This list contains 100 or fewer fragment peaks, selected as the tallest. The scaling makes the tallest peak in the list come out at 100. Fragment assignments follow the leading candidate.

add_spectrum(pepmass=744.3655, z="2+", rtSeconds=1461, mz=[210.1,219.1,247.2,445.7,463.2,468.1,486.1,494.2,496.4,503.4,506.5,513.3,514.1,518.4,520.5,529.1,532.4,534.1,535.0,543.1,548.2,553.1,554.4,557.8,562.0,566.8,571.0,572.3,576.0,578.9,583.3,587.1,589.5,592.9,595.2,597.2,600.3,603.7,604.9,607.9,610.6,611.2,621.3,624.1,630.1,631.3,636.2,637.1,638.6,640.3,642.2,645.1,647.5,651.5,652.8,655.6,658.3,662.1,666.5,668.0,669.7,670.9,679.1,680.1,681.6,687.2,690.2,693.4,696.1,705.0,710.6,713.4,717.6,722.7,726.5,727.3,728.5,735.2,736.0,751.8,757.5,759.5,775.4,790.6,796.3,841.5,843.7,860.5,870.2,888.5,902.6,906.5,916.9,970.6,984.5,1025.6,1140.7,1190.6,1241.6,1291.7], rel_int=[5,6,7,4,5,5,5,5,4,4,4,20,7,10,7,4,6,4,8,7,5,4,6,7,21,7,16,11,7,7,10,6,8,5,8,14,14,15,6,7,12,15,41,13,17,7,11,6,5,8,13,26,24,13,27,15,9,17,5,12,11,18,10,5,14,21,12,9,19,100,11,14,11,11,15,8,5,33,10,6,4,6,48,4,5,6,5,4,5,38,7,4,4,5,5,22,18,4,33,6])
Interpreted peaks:
b2	247.2
y8^2+	513.3
y4	518.4
y9-18^2+	562.0
y9^2+	571.0
a5	572.3
b5	600.3
y10^2+	621.3
y5	647.5
y11-18^2+	662.1
y11^2+	670.9
b6	713.4
prec-18^2+	735.2
y6-18	757.5
y6	775.4
b7	841.5
y7	888.5
b8	970.6
y8	1025.6
y9	1140.7
y10	1241.6
Peptide call: FVTDHIQENTQR [firm, 99%]
Theoretical neutral mass: 1486.7165 Da | Error: -0.0 ppm | Neutral mass: 1486.716 Da

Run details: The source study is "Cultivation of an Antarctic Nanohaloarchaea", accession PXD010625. Experimental condition: run type: fraction series; organism: Candidatus Nanohaloarchaeum antarcticus with Halorubrum lacusprofundi (enrichment co-culture); material: cells (whole cell protein extract); extract: SDS-PAGE gel slice, in-gel trypsin digest; fraction: gel slice 175-315 kDa. The proteins were cleaved with trypsin. The peptides were measured on Orbitrap Fusion Lumos. MS2 resolution: low (0.5 m/z tolerance).